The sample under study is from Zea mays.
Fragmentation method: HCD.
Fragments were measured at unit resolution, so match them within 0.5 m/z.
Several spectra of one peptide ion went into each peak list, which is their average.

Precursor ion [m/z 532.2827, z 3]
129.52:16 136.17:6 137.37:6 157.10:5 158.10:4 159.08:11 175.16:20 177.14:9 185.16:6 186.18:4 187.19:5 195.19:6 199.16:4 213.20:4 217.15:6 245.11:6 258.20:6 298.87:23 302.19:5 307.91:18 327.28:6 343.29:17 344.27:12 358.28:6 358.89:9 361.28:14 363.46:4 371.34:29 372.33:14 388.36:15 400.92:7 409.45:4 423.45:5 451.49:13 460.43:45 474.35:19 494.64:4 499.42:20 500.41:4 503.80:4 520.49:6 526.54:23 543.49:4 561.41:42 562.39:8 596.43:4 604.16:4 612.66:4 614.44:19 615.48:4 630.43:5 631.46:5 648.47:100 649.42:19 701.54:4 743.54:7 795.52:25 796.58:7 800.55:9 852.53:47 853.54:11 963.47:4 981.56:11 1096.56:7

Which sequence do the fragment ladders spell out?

Given a precursor m/z of 532.2827 and a charge of 3+, the neutral mass equals 1593.826 Da.

The y-ion series, read from the C-terminus, with a start of 19.018 (water plus a proton):
y1 175.16: +156.14 = R
y2 361.28: +186.12 = W
y3 474.35: +113.07 = L/I
y4 561.41: +87.06 = S
y5 648.47: +87.06 = S
y6 795.52: +147.05 = F
y7 852.53: +57.01 = G
y8 981.56: +129.03 = E
y9 1096.56: +115.00 = D
Spacing between the final y ion and MH+: 498.27 = a gap, left open

Reading from the N-terminal end, the b series starts at a proton (1.007):
b2 258.20: +257.19 = a gap that could be A + W, or E + K/Q, or R + T
b3 371.34: +113.14 = L/I
b4 499.42: +128.08 = K/Q
b5 614.44: +115.02 = D
b6 743.54: +129.10 = E
b7 800.55: +57.01 = G

From these steps alone: <257.19>L(K/Q)DEGFSSLWR. Each L may be isoleucine.

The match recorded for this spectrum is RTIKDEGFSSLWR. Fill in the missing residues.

257.19 Da is RT, whose residues add up to 257.149.
Total: 1593.826 Da calculated, 1593.826 Da from the precursor.

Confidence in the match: almost certain, 99%
Marked peaks: 129.52 b2(2+), 159.08 immonium W, 175.16 y1, 258.20 b2, 307.91 b5(2+), 343.29 a3 or y2-H2O, 361.28 y2, 371.34 b3, 400.92 b7(2+), 474.35 y3, 499.42 b4, 500.41 b4+i, 526.54 parent-H2O(3+), 561.41 y4, 562.39 y4+i, 596.43 b5-H2O, 614.44 b5, 615.48 b5+i, 630.43 y5-H2O, 648.47 y5, 649.42 y5+i, 743.54 b6, 795.52 y6, 796.58 y6+i, 800.55 b7, 852.53 y7, 853.54 y7+i, 981.56 y8, 1096.56 y9